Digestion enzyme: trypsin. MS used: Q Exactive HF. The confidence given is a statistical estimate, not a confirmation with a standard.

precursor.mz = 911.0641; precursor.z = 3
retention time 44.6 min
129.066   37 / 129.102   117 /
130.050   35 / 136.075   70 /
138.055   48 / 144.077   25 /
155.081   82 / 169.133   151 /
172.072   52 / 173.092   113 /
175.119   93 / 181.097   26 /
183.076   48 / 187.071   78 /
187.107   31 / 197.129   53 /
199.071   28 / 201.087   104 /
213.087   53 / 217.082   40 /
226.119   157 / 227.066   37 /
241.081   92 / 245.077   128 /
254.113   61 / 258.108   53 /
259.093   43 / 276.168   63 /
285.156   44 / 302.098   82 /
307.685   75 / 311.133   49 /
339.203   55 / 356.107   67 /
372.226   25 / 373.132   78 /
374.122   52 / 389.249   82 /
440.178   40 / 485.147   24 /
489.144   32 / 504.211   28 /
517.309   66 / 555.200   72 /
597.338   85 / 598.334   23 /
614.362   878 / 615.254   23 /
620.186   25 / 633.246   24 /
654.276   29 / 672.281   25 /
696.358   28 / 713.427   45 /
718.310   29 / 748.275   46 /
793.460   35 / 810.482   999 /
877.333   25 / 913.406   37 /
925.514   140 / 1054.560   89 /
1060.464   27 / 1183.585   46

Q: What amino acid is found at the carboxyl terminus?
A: It is arginine (R).

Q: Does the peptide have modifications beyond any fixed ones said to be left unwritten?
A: No, none to report.

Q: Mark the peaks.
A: 175.119 y1 +R, 276.168 y2 +T, 389.249 y3 +L, 517.309 y4 +Q, 614.362 y5 +P, 307.685 y5(2+), 713.427 y6 +V, 810.482 y7 +P, 925.514 y8 +D, 1054.560 y9 +E, 1183.585 y10 +E, 201.087 b2 +EA, 672.281 b7, 1060.464 b10 +KME, 372.226 y3-17, 597.338 y5-17, 793.460 y7-17, 183.076 b2-18, 254.113 b3-18, 311.133 b4-18, 440.178 b5-18, 555.200 b6-18, 654.276 b7-18, 913.406 b9-18, 173.092 a2, 129.066 int AG, 169.133 int PV-28, 187.071 int GE, 197.129 int PV, 213.087 int DP, 217.082 int ED-28, 226.119 int PQ, 227.066 int ED-18, 241.081 int EE-18, 245.077 int ED, 258.108 int AGE, 259.093 int EE, 302.098 int GED, 339.203 int PQL, 356.107 int EDE-18, 373.132 int AGED, 374.122 int EDE, 489.144 int EDED, 504.211 int KMED

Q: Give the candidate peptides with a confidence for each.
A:
  EAAGEDVKMEDEDEEEDPVPQLTR (almost certain)

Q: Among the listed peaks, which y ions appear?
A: y1, y2, y3, y4, y5, y6, y7, y8, y9 and y10.

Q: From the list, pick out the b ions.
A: b2, b7 and b10.